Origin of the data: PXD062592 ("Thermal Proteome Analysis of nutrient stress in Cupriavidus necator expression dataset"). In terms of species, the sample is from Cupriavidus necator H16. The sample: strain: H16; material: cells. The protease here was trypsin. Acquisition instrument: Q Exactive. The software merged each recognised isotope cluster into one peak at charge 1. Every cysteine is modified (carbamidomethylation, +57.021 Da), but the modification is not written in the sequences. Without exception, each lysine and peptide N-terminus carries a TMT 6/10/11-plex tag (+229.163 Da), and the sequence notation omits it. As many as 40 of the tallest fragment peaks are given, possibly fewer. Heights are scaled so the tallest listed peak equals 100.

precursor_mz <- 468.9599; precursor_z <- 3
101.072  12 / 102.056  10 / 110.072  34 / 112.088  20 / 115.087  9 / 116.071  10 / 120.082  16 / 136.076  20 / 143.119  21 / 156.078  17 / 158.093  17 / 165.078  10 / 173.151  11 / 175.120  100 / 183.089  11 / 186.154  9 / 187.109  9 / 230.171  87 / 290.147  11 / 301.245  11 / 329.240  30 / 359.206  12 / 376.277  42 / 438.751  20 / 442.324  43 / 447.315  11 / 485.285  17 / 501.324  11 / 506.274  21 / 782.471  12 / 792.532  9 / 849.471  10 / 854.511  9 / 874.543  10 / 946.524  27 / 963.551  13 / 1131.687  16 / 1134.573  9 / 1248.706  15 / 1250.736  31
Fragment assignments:
| m/z | ion |
|---|---|
| 175.120 | y1 +R |
| 485.285 | y4 +PNV |
| 963.551 | y8 |
| 329.240 | b1 +V |
| 442.324 | b2 +I |
| 792.532 | b5 +PPR |
| 1131.687 | b8 +QPN |
| 158.093 | y1-NH3 |
| 849.471 | y7-NH3 |
| 946.524 | y8-NH3 |
| 301.245 | a1 |
| 101.072 | imm Q |
| 112.088 | imm R-NH3 |
| 230.171 | cleaved tag |
Rank 1: VIPPRQPNVR
Estimated probability: 99%
Mods: only the fixed ones | Molecular formula: C60[13C]4H110N19[15N]O15 | Calculated mass: 1403.8564 Da | Intensity explained: 51% | Bond coverage: 6 of 9 | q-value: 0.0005 | Organism: Cupriavidus necator | Residues the ladder does not order: P3-R5, P7-N8